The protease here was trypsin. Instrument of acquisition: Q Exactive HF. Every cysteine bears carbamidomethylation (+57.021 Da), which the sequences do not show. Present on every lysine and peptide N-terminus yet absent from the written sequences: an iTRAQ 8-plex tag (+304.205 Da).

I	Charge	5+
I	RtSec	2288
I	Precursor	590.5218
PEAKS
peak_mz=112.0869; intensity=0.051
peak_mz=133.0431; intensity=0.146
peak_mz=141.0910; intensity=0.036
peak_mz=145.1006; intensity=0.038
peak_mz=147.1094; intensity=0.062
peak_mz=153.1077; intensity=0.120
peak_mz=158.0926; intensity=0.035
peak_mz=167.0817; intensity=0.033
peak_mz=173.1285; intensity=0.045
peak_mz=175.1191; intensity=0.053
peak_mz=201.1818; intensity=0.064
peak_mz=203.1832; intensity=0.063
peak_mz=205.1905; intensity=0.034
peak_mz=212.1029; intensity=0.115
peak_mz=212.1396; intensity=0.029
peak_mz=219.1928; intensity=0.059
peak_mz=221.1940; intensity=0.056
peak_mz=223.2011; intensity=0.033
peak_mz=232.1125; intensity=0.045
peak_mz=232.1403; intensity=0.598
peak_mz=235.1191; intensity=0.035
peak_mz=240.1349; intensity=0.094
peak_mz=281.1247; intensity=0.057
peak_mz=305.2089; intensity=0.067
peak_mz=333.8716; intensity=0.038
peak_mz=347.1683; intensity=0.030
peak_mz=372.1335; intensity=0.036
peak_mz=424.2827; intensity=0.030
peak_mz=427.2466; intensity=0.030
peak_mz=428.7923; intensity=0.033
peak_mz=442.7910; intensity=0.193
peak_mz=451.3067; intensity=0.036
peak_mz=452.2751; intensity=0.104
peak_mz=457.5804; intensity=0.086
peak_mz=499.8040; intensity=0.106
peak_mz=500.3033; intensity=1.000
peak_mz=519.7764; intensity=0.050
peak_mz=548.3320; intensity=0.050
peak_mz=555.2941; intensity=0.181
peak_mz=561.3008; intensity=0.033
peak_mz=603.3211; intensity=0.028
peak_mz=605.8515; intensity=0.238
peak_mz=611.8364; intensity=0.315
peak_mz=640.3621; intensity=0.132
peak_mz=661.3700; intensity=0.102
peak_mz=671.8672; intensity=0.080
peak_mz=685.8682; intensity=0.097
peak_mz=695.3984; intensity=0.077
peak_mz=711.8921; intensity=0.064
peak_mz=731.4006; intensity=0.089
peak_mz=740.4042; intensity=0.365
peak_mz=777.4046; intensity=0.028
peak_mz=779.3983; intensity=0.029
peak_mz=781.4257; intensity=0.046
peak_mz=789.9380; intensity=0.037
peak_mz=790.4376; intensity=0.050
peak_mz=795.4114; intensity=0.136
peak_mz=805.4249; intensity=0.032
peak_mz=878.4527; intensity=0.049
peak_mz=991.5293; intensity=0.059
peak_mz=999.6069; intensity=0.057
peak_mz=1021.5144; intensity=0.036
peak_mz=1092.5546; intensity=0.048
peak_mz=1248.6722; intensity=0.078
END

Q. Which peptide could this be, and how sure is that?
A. FKDPNCVGTVLASRPHTLDGR
Assignment confidence: 99%

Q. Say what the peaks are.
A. 500.3033 is b3^2+ | 232.1403 is y2 | 740.4042 is y14^2+ | 611.8364 is y11^2+ | 605.8515 is b5^2+ | 442.7910 is b2^2+ | 555.2941 is y10^2+ | 133.0431 is Imm-C(cam) | 795.4114 is y7 | 212.1029 is PN internal | 452.2751 is b1 | 661.3700 is y12^2+ | 685.8682 is b6^2+ | 731.4006 is y14-H2O^2+ | 711.8921 is y13^2+ | 999.6069 is b3 | 175.1191 is y1 | 112.0869 is Imm-R-NH3 | 548.3320 is KD internal | 790.4376 is y15^2+ isotope | 519.7764 is y9^2+ | 1092.5546 is y10-NH3 | 781.4257 is y15-NH3^2+ | 789.9380 is y15^2+ | 372.1335 is PNC internal | 1021.5144 is y9-NH3 | 235.1191 is PH internal | 158.0926 is y1-NH3 | 561.3008 is y5 | 805.4249 is b9-H2O^2+ | 347.1683 is y3 | 424.2827 is a1 | 777.4046 is y7-H2O | 603.3211 is y11-NH3^2+

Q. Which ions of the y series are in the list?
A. y1, y2, y3, y5, y7, y9, y10, y11, y12, y13, y14 and y15.